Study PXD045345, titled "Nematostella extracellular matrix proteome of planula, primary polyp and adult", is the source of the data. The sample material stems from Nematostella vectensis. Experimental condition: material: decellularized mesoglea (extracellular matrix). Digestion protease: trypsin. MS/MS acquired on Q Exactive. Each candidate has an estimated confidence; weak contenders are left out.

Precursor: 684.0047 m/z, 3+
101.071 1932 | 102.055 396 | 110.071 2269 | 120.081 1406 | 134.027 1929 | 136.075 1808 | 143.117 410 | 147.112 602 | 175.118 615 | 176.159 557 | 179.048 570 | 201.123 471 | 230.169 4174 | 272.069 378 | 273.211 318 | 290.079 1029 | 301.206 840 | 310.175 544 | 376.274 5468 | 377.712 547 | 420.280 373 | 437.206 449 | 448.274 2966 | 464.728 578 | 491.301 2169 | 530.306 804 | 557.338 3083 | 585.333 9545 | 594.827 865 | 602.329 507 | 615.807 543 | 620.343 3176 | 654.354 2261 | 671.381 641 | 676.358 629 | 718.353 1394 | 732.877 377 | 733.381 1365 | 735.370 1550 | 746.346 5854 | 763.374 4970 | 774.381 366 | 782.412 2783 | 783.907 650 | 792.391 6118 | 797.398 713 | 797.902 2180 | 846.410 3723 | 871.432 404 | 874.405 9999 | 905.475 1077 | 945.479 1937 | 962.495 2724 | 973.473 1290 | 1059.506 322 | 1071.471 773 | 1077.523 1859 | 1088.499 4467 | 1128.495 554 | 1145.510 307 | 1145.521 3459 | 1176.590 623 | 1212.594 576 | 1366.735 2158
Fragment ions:
376.274,y_1
491.301,y_2
620.343,y_3
735.370,y_4
792.391,y_5
905.475,y_6
962.495,y_7
1077.523,y_8
1176.590,y_9
301.206,b_1
448.274,b_2
585.333,b_3
874.405,b_5
973.473,b_6
1088.499,b_7
1145.521,b_8
602.329,y_3-H2O
774.381,y_5-H2O
1059.506,y_8-H2O
1071.471,b_7-NH3
1128.495,b_8-NH3
273.211,a_1
420.280,a_2
557.338,a_3
846.410,a_5
945.479,a_6
290.079,int. C(cam)Q(deam)
102.055,imm. E
110.071,imm. H
120.081,imm. F
230.169,tag ion
First choice: (tmt)-AFHC(cam)Q(deam)VDGLGDEDK(tmt)
Confidence: near certain
Modified residues: a TMT 6/10/11-plex tag on the N-terminus, carbamidomethylation on C4, deamidation on Q5 and a TMT 6/10/11-plex tag on K14; Elemental formula: C82[13C]8H138N20[15N]2O30S; Calculated monoisotopic mass: 2048.9879 Da; Bonds covered: 12 of 13; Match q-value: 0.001; Species: Nematostella vectensis